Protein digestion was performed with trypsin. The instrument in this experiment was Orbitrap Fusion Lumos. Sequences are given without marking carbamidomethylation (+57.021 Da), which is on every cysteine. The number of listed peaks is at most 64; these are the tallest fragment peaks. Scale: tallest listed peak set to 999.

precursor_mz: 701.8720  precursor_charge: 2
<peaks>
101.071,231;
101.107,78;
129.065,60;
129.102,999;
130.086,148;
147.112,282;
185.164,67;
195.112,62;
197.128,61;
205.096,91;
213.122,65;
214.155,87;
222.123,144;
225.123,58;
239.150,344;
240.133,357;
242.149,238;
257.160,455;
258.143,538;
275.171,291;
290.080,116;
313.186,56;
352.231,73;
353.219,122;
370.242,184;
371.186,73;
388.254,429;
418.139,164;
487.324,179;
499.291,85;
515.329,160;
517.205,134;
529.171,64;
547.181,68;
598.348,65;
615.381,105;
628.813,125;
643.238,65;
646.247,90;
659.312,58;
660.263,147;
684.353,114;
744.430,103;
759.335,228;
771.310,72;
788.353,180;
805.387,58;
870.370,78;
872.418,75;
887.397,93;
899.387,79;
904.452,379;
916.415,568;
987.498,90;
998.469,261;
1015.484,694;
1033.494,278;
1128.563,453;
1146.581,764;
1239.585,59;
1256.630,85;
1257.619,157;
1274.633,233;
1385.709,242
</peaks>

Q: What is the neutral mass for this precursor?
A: Evaluating 2 × (m/z − 1.00728) gives 1401.729 Da.

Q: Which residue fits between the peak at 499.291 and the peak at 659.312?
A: That is a gap of 160.021, so it matches cysteine (C) with carbamidomethylation (residue mass 160.031).

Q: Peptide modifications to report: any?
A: None to report.

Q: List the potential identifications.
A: KQLECEQVLQK
P(correct): 0.99

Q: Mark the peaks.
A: 129.10 is y1-H2O; 1146.58 is y9; 1015.48 is b8; 916.42 is b7; 258.14 is y2-NH3; 257.16 is b2; 1128.56 is b9; 388.25 is y3; 904.45 is y7; 240.13 is b2-NH3; 239.15 is b2-H2O; 275.17 is y2; 147.11 is y1; 1033.49 is y8; 998.47 is b8-NH3; 242.15 is int QL; 1274.63 is y10; 101.07 is imm Q; 370.24 is b3; 788.35 is b6; 487.32 is y4; 418.14 is int CEQ; 1257.62 is y10-NH3; 130.09 is y1-NH3; 517.21 is int CEQV; 628.81 is b10(2+); 353.22 is b3-NH3; 290.08 is int EC; 615.38 is y5; 744.43 is y6; 214.16 is int QL-CO; 499.29 is b4; 1256.63 is b10; 899.39 is b7-NH3; 101.11 is a1; 352.23 is b3-H2O; 547.18 is int ECEQ; 598.35 is y5-NH3; 1239.59 is b10-NH3; 659.31 is b5